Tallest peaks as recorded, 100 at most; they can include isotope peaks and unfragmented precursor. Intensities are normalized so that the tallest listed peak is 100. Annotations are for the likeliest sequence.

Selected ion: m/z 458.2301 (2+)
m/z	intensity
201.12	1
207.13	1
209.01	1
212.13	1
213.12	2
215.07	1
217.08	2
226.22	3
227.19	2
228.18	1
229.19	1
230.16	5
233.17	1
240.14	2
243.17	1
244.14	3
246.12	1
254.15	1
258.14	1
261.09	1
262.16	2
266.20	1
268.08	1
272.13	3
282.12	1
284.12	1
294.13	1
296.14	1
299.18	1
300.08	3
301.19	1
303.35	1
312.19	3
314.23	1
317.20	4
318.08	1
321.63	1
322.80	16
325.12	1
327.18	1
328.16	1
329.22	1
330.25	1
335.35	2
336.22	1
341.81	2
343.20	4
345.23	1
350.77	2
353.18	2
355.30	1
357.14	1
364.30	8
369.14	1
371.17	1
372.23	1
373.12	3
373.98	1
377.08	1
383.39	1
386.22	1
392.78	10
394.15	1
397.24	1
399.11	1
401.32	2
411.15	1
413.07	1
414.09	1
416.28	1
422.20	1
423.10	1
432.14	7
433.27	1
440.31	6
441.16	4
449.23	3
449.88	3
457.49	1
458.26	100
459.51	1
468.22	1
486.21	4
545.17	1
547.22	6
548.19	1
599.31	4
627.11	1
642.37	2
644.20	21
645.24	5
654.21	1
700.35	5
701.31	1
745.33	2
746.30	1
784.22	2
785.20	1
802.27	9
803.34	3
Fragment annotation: 244.14 a3, 246.12 y2, 254.15 b3-H2O, 272.13 b3, 299.18 y3-H2O, 317.20 y3, 322.80 y6²⁺, 364.30 y7-H2O²⁺, 369.14 b4, 373.12 y7²⁺, 392.78 y8-H2O²⁺, 432.14 y4, 433.27 y4 13C, 449.23 prec-H2O²⁺, 547.22 y5, 548.19 y5 13C, 599.31 b6, 644.20 y6, 645.24 y6 13C, 745.33 y7, 746.30 y7 13C, 802.27 y8, 803.34 y8 13C
Peptide: IGTPDDAAR (99%)
Modifications: none
Chemical formula: C37H62N12O15
Matched intensity: 35%
Bond coverage: 7 of 8
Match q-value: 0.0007
Organism: Bacillus subtilis
Measured neutral mass: 914.446 Da

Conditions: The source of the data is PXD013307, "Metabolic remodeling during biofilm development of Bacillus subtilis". The sample originates from Bacillus subtilis subsp. subtilis NCIB 3610 = ATCC 6051 = DSM 10. Recorded for this sample: strain: NCIB 3610; material: pellicle biofilm cells; time: 32 h. The digesting enzyme was trypsin. Fragmentation was done with HCD. Fragment tolerance: 0.5 m/z.